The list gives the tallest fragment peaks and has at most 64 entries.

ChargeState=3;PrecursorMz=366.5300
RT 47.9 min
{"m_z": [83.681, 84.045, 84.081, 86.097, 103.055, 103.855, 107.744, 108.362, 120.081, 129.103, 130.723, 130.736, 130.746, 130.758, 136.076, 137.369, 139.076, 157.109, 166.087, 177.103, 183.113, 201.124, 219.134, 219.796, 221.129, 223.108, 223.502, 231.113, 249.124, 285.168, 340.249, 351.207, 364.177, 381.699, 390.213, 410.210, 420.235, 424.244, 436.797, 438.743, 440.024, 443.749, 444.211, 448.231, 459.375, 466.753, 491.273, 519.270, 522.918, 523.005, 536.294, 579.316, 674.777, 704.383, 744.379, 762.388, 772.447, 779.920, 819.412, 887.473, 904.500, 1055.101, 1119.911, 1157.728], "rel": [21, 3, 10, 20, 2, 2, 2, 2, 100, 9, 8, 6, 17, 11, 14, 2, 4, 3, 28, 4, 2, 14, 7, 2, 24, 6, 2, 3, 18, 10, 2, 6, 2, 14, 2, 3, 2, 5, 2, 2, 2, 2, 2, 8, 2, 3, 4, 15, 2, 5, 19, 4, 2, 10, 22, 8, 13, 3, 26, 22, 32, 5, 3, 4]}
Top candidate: RQYAKDIGF (0.99)
PTMs: none
Chemical formula: C50H76N14O14
Calculated monoisotopic mass: 1096.5665 Da
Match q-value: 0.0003
Precursor neutral mass: 1096.568 Da
Explained peaks: 84.045 imm. Q-NH3 | 84.081 imm. K-NH3 | 86.097 imm. L/I | 120.081 imm. F | 136.076 imm. Y | 166.087 y1 | 223.108 y2 | 285.168 b2 | 381.699 b6^2 | 420.235 a3 | 448.231 b3 | 466.753 b8^2 | 491.273 a4 | 519.270 b4 | 579.316 y5 | 744.379 b6-H2O | 762.388 b6

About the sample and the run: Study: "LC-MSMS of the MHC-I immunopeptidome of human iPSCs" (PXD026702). Source species: Homo sapiens. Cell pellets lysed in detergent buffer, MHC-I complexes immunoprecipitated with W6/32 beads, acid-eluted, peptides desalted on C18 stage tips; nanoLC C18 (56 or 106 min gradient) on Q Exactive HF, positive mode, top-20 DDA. Sample preparation did not include digestion with a protease. Note that the instrument was Q Exactive HF.